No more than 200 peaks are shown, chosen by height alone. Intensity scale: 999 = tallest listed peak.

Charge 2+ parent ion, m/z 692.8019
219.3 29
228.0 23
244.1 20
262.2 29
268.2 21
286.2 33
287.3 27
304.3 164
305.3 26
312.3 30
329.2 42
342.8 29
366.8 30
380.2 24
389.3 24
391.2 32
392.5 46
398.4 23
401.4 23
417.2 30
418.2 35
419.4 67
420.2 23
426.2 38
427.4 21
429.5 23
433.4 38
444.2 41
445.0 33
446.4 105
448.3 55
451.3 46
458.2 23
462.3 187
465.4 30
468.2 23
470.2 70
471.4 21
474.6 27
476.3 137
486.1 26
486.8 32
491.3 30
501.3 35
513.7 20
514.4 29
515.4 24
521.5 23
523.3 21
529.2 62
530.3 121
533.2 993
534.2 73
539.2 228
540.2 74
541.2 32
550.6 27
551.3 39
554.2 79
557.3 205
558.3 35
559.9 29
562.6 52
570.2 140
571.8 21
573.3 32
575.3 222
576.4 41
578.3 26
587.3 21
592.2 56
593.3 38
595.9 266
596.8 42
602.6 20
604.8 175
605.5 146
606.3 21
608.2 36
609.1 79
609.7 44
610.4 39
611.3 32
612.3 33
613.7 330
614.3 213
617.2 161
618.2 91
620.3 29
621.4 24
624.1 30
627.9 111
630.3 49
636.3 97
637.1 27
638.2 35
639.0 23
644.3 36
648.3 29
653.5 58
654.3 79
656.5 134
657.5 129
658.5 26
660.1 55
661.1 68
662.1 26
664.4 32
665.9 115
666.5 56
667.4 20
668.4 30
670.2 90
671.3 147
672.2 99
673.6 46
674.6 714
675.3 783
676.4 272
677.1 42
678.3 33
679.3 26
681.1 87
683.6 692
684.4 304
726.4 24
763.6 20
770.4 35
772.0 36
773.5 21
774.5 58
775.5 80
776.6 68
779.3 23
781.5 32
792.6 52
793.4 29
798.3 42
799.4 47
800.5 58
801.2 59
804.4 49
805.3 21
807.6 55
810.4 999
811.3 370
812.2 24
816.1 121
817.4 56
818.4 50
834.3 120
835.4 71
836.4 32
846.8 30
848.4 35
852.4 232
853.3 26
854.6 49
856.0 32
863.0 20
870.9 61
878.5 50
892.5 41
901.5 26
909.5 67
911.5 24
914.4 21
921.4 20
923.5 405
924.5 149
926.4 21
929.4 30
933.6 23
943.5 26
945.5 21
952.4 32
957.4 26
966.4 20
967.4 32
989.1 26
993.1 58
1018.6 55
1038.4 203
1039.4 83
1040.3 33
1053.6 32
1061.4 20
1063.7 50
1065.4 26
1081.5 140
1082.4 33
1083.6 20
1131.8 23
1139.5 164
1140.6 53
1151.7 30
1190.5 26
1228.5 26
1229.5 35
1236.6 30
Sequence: ASSTDINYGGDER, 0.99
Calculated mass: 1383.5903 Da | Share of listed intensity explained: 40% | Bonds covered: 9 of 12 | Observed mass: 1383.589 Da | Order not fixed by the main ion series: A1-S2, N7-Y8, E12-R13
Annotated peaks: y2 304.3 | b4-H2O 329.2 | b5-H2O 444.2 | b5 or y8²⁺ 462.3 | y4 476.3 | y5 533.2 | y5 isotope 534.2 | b6-H2O 557.3 | b6-H2O isotope 558.3 | y10²⁺ 570.2 | b6 575.3 | b6 isotope 576.4 | y11-H2O²⁺ 604.8 | y11²⁺ 613.7 | b7-H2O 671.3 | prec-H2O²⁺ 683.6 | y7 810.4 | y7 isotope 811.3 | b8-H2O 834.3 | b8 852.4 | b8 isotope 853.3 | y8 923.5 | y8 isotope 924.5 | b10 966.4 | y9 1038.4 | y9 isotope 1039.4 | b11 1081.5 | b11 isotope 1082.4 | y10 1139.5 | y10 isotope 1140.6

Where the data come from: The study covers Bathymodiolus thermophilus and Bathymodiolus azoricus. Recorded for this sample: material: gill tissue. Digested with trypsin. Fragment m/z values are accurate only to about 0.5.